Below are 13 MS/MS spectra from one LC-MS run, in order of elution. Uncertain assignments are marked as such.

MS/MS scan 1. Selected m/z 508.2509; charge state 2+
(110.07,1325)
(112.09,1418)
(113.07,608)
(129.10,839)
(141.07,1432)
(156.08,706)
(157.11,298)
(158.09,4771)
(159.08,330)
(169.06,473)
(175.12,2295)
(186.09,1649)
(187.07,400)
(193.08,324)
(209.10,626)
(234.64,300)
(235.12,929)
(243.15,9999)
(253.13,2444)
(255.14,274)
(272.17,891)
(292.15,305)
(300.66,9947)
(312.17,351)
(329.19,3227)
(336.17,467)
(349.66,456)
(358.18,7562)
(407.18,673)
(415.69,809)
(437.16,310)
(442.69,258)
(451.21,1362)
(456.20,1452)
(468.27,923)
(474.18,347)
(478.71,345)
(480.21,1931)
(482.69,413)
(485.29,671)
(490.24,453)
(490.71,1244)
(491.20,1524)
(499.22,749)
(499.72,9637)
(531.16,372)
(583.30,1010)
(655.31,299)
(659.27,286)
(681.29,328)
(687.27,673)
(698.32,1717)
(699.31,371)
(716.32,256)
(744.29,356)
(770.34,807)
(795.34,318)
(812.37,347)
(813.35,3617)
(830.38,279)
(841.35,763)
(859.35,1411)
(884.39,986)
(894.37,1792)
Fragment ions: nothing assigned
Best hit: no peptide assigned
A peptide near this m/z would explain some peaks: NADDDRGPR (2+, m/z 508.23): y(1) 175.12, b(2) 186.09, y(2) 272.17, y(3) 329.19, y(4) 485.29, b(5) 531.16, b(6) 687.27, b(7) 744.29, y(7) 830.38, b(8) 841.35

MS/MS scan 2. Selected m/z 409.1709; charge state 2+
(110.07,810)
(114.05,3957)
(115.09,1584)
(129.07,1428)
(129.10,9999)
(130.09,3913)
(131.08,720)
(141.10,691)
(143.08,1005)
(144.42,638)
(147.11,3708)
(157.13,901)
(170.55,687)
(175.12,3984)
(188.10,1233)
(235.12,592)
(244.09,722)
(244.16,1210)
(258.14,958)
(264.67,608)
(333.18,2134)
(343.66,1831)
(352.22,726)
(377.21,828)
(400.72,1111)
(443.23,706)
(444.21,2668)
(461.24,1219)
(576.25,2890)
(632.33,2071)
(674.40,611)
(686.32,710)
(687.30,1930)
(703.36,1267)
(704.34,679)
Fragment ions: nothing assigned
Best hit: unknown

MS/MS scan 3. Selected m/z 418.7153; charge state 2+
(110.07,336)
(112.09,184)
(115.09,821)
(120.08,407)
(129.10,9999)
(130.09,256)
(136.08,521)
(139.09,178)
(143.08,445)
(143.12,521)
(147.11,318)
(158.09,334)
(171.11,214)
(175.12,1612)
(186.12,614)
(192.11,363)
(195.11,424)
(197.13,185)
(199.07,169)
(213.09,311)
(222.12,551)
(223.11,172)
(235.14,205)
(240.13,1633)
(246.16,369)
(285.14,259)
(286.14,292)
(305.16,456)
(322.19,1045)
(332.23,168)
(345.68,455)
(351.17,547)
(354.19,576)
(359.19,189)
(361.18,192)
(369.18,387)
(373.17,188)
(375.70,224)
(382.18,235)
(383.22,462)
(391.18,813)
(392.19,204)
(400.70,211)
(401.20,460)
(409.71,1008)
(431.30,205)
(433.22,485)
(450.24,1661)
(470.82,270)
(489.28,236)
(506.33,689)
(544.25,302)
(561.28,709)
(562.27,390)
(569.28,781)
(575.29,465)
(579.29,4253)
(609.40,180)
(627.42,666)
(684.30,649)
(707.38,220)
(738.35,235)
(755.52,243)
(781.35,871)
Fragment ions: nothing assigned
Best hit: unknown

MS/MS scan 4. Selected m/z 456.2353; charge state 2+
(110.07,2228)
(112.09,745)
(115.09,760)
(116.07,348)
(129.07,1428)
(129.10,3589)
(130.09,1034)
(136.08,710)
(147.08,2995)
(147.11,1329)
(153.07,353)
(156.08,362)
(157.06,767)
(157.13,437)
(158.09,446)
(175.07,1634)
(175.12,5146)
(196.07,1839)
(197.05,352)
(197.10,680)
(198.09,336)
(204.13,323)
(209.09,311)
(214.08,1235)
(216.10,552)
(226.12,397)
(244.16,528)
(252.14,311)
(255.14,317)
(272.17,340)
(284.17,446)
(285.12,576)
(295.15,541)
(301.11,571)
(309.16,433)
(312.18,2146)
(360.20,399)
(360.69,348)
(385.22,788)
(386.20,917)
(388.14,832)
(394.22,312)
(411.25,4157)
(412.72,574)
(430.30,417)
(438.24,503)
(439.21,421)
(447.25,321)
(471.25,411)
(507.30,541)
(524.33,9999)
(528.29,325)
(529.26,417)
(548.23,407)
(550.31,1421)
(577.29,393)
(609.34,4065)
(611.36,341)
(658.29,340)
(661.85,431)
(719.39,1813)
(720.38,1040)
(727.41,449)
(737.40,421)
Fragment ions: nothing assigned
Best hit: no reliable match

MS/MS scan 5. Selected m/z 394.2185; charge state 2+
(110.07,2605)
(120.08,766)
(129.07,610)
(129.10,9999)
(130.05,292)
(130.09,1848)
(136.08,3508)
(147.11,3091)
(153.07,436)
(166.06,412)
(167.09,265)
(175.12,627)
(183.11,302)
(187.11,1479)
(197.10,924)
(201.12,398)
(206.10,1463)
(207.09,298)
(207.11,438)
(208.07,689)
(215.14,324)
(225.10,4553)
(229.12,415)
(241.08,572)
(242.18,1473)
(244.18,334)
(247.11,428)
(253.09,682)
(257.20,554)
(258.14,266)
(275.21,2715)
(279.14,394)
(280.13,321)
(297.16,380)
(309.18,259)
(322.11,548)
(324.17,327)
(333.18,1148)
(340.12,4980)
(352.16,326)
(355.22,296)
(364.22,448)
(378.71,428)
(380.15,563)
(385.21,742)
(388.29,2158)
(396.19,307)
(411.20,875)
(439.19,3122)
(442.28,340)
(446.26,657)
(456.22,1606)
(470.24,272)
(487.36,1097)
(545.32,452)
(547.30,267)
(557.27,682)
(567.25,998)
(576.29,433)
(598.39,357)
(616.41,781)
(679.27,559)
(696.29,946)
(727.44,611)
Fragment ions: nothing assigned
Best hit: none found
A peptide near this m/z would explain some peaks: SHDVQEVLKK (3+, m/z 394.89): y(1) 147.11, b(2) 225.10, y(2) 275.21, b(3) 340.12, y(3) 388.29, b(4) 439.19, y(4) 487.36, b(5) 567.25, y(5) 616.41, b(6) 696.29

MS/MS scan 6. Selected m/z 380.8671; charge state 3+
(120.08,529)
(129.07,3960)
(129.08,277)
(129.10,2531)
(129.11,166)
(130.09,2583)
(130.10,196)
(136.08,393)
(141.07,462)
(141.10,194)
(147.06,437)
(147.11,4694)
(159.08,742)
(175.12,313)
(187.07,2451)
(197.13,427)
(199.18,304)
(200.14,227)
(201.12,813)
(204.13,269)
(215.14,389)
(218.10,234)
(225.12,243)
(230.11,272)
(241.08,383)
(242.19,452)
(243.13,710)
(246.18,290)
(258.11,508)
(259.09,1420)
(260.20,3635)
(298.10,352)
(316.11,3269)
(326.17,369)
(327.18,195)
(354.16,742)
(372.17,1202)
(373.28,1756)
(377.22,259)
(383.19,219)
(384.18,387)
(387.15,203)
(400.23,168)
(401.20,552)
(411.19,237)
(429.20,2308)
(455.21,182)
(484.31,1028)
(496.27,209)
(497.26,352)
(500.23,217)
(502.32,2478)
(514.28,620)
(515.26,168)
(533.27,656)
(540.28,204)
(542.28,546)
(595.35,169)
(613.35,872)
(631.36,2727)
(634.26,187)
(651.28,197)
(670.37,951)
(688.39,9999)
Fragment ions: nothing assigned
Best hit: unassigned
A peptide near this m/z would explain some peaks: AGEELLK (2+, m/z 380.21): b(2) 129.07, y(1) 147.11, b(3) 258.11, y(2) 260.20, y(3) 373.28, b(4) 387.15, b(5) 500.23, y(4) 502.32, y(5) 631.36, y(6) 688.39

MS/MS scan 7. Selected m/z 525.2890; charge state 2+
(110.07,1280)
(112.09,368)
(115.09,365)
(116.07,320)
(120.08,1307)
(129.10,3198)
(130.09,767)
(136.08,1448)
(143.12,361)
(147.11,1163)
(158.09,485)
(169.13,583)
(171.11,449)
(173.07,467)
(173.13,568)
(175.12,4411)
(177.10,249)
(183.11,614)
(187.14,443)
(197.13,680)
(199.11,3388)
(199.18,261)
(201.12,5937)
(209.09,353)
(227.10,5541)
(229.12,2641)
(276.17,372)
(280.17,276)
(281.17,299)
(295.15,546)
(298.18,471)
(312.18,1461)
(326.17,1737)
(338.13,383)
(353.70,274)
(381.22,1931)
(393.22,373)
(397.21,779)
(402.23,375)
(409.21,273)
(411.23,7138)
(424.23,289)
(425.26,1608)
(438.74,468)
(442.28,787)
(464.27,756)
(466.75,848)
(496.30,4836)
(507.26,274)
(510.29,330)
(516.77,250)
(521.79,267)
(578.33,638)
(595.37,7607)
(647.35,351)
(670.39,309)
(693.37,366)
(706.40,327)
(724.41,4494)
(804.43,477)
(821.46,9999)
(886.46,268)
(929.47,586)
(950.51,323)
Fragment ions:
- 112.09: imm. R-NH3
- 120.08: imm. F
- 143.12: int. GI-CO
- 158.09: y(1)-NH3
- 171.11: int. GI
- 175.12: y(1)
- 199.11: b(4)-NH3²⁺
- 201.12: a(2)
- 229.12: b(2)
- 312.18: b(6)-H2O²⁺
- 397.21: b(4)-NH3
- 402.23: y(7)-H2O²⁺
- 411.23: y(7)²⁺
- 466.75: y(8)-H2O²⁺
- 510.29: b(5)-NH3
- 516.77: precursor-NH3²⁺
- 693.37: y(6)
- 804.43: y(7)-NH3
- 821.46: y(7)
- 950.51: y(8)
Best hit: VEKGINSFR, 80%

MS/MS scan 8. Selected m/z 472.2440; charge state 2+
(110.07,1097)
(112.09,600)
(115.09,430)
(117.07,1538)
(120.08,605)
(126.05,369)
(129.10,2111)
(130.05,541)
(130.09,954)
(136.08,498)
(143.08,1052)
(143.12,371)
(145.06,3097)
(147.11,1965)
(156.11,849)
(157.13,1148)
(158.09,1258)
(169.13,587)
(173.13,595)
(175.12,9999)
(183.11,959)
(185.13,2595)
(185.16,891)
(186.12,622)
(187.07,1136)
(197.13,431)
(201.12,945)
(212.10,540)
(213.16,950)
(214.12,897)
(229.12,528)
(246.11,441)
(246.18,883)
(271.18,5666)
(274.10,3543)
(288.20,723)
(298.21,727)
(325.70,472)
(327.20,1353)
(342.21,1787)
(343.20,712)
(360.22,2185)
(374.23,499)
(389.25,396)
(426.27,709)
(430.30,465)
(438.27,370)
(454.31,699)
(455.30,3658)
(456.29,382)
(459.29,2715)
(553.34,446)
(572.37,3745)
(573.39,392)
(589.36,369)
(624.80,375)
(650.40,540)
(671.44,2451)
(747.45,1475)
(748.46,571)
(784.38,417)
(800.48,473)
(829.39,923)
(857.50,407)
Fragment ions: nothing assigned
Best hit: no peptide assigned
A peptide near this m/z would explain some peaks: SGEVLVNVK (2+, m/z 472.77): b(2) 145.06, y(1) 147.11, y(2) 246.18, b(3) 274.10, y(3) 360.22, y(4) 459.29, y(5) 572.37, y(6) 671.44, y(7) 800.48, y(8) 857.50

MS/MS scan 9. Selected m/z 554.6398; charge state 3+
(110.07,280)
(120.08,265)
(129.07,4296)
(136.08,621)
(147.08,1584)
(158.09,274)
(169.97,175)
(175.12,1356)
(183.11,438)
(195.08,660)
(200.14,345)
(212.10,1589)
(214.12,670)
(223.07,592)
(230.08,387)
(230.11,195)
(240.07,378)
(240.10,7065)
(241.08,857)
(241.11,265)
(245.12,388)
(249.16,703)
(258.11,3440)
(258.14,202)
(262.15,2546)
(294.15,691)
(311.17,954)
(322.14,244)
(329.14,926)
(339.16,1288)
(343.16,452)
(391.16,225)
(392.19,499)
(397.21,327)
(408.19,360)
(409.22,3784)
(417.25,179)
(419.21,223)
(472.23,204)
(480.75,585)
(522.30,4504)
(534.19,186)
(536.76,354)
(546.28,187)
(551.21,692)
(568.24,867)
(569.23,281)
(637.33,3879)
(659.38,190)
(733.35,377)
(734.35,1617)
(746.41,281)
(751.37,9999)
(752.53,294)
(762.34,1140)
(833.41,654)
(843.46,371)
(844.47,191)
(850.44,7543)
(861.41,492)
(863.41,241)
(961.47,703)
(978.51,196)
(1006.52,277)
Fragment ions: nothing assigned
Best hit: unassigned
A peptide near this m/z would explain some peaks: EQVNDLFSR (2+, m/z 554.27): y(1) 175.12, b(2) 258.11, y(2) 262.15, y(3) 409.22, y(4) 522.30, y(5) 637.33, y(6) 751.37, y(7) 850.44

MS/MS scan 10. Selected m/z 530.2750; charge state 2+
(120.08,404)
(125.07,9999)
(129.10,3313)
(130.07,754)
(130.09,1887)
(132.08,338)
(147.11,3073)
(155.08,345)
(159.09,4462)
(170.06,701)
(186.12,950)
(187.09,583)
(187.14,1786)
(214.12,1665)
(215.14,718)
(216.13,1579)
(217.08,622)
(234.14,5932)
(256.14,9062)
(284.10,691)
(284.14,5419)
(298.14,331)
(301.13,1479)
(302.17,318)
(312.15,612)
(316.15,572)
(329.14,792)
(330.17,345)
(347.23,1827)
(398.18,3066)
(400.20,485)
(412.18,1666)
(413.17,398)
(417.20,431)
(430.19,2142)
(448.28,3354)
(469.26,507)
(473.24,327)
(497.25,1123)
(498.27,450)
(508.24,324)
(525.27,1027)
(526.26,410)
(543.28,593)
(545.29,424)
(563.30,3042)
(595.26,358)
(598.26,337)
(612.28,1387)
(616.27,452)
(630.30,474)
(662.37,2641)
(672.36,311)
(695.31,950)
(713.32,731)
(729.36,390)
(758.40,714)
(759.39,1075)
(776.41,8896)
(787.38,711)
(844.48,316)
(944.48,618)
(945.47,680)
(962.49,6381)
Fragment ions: nothing assigned
Best hit: unidentified

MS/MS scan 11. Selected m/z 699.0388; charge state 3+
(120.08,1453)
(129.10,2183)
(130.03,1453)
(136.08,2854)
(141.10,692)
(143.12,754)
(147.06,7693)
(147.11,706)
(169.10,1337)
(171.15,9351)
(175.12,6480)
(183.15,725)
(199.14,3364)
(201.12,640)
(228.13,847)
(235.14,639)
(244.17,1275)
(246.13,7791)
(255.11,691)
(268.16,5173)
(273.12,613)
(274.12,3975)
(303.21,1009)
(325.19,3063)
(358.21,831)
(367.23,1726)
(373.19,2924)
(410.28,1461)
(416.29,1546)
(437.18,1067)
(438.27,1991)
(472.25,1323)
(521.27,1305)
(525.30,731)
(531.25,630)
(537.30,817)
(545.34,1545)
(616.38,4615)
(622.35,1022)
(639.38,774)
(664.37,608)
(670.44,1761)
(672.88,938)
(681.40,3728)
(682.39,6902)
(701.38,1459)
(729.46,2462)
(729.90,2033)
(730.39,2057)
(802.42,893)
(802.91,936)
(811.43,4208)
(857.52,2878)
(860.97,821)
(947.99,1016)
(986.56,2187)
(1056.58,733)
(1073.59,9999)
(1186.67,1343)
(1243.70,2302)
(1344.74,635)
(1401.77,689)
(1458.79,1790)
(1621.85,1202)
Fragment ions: nothing assigned
Best hit: none found

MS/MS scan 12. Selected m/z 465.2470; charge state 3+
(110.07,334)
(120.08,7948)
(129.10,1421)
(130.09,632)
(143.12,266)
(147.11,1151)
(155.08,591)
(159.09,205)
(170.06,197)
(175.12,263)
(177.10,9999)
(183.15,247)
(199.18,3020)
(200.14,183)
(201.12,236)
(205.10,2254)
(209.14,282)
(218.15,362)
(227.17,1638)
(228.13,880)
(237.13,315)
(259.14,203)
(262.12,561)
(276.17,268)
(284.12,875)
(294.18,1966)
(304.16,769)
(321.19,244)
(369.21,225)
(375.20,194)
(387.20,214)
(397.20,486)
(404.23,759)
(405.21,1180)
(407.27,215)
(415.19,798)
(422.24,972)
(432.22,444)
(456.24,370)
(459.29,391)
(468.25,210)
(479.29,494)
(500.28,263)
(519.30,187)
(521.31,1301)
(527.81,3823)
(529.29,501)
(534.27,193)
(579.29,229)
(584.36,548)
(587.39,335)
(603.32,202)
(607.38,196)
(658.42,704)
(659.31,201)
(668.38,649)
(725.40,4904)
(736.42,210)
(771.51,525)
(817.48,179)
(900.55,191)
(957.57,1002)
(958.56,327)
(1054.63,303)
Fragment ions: nothing assigned
Best hit: no reliable match

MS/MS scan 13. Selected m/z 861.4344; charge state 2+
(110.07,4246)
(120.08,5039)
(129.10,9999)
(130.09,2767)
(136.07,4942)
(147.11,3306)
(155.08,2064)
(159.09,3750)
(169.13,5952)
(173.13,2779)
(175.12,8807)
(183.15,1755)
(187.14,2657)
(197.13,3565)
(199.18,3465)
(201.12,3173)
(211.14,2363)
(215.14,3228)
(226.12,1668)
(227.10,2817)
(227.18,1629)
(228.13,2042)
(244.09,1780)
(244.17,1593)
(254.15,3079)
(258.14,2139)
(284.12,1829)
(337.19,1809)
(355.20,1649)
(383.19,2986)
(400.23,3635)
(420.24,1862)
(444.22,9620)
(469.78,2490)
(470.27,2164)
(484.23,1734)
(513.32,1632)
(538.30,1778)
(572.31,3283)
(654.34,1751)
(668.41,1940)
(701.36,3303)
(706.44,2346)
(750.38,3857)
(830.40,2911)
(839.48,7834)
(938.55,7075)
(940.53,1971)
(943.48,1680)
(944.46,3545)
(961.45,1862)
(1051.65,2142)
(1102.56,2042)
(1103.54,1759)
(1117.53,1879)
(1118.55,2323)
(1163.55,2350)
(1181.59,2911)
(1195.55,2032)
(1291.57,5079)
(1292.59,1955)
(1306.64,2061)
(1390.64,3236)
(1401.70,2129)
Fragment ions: nothing assigned
Best hit: unassigned

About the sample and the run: The sample derives from Homo sapiens. RIPA lysis, anti-FLAG M2 bead immunoprecipitation, FASP trypsin digestion; nanoLC (C18, 60 min gradient) on Orbitrap Exploris 480 with FAIMS (-40/-60 V), DDA HCD, label-free. Conditions of this sample: strain: A549; material: cell lysate immunoprecipitate; genotype: FGFR3 overexpression; extract: anti-FLAG immunoprecipitation. Proteins were digested with trypsin. Instrument: Orbitrap Exploris 480; fragmentation: HCD.